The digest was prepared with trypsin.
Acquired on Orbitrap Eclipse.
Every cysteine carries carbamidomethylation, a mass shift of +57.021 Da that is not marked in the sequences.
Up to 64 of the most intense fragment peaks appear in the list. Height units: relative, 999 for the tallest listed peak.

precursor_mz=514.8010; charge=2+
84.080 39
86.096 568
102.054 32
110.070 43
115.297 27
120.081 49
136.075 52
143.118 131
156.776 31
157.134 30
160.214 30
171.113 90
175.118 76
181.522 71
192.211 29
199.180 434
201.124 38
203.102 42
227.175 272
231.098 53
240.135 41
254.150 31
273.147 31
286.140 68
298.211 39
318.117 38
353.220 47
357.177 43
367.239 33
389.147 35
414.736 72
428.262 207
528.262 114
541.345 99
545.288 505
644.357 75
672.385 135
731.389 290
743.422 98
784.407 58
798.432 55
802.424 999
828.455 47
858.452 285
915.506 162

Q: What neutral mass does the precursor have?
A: Evaluating 2 × (m/z − 1.00728) gives 1027.587 Da.

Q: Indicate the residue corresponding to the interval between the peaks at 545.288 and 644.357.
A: The interval measures 99.069 and matches valine (V), residue mass 99.068.

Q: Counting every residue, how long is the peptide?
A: 9 residues.

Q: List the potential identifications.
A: ILASVPLCR
Posterior probability: 99%
Also possible: none close

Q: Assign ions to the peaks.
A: {"y1": 175.118, "y4": 545.288, "y4++": 273.147, "y5": 644.357, "y6": 731.389, "y7": 802.424, "y8": 915.506, "b2": 227.175, "b3": 298.211, "y4-NH3": 528.262, "y7-H2O": 784.407, "b4-H2O": 367.239, "a2": 199.180, "imm L/I": 86.096}

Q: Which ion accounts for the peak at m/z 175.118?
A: m/z 175.118 is due to y1, that is, the last residue (R), charge 1+.

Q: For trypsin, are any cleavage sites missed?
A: No.